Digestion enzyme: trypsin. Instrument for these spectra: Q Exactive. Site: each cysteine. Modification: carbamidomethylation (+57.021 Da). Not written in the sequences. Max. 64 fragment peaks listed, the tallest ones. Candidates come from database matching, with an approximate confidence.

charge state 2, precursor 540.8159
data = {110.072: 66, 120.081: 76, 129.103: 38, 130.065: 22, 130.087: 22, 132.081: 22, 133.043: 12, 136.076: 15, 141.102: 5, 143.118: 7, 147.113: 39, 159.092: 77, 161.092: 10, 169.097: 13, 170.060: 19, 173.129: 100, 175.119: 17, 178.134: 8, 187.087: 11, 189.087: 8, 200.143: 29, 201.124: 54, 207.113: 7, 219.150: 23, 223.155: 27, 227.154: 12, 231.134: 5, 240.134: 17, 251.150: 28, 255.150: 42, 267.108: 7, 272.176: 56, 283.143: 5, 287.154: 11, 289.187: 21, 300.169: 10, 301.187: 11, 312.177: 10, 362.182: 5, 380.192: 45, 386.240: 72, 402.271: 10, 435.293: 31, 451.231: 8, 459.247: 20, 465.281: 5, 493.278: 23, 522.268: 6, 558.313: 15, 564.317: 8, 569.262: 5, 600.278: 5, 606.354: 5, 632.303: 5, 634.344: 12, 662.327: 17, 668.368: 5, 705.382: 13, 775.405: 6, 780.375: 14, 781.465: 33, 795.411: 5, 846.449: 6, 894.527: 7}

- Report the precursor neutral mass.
  Using (m/z − 1.00728) × 2, the mass is 1079.617 Da.

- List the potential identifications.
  {"WLLEHIAAK": "very high, 99%"}

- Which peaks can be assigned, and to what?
  - immonium H, 110.072
- y1-H2O, 129.103
- y1-NH3, 130.087
- y1, 147.113
- immonium W, 159.092
- y2-NH3, 201.124
- a2, 272.176
- y3, 289.187
- b2, 300.169
- int(LEH-H2O), 362.182
- int(LEH), 380.192
- y4, 402.271
- int(EHIA), 451.231
- int(LLEH), 493.278
- y6, 668.368
- y7, 781.465
- y8, 894.527
Probable co-eluting peptide: HISFDTGCFVFHR [z=3] - y1 175.119, b2 251.150, y2 312.177, y3 459.247, y4 558.313, b5 600.278, y5 705.382